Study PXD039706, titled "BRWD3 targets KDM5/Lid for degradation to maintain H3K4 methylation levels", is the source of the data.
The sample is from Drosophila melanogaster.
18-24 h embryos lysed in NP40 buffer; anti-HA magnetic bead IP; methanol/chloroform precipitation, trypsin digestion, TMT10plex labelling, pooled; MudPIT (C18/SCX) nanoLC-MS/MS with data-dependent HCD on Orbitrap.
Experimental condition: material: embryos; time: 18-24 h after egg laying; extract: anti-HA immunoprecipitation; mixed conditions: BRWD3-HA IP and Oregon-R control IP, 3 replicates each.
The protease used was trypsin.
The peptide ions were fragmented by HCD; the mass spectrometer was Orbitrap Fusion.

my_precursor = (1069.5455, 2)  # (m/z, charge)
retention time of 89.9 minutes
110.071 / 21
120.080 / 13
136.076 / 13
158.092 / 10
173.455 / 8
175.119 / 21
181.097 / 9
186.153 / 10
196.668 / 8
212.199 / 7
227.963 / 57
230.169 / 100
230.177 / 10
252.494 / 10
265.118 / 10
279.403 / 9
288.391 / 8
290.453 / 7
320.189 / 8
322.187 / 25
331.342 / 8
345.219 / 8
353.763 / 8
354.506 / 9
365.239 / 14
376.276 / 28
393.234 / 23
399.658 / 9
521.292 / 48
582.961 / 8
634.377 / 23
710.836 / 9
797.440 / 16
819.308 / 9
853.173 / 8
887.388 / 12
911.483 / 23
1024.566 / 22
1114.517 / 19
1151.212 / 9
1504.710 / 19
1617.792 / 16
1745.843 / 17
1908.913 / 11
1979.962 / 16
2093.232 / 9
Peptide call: (+229.16)-YQLYNLINGSEYEFR, very strong, 99%
Elemental formula: C96[13C]4H145N22[15N]O29; Calculated monoisotopic mass: 2137.0683 Da; Explained intensity: 57%; Cleavages seen: 9 of 14; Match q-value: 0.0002; From protein: Bent, isoform F (bt, D1YSG0); Location: 7109-7123; Order not shown by the fragments: I7-N8, G9-E13
Matched peaks: 120.080 = imm(F), 136.076 = imm(Y), 158.092 = y1-NH3, 175.119 = y1, 230.169 = cleaved tag, 322.187 = y2, 365.239 = a1, 393.234 = b1, 521.292 = b2, 634.377 = b3, 797.440 = b4, 887.388 = y7, 911.483 = b5, 1024.566 = b6, 1114.517 = y9, 1504.710 = y12, 1617.792 = y13, 1745.843 = y14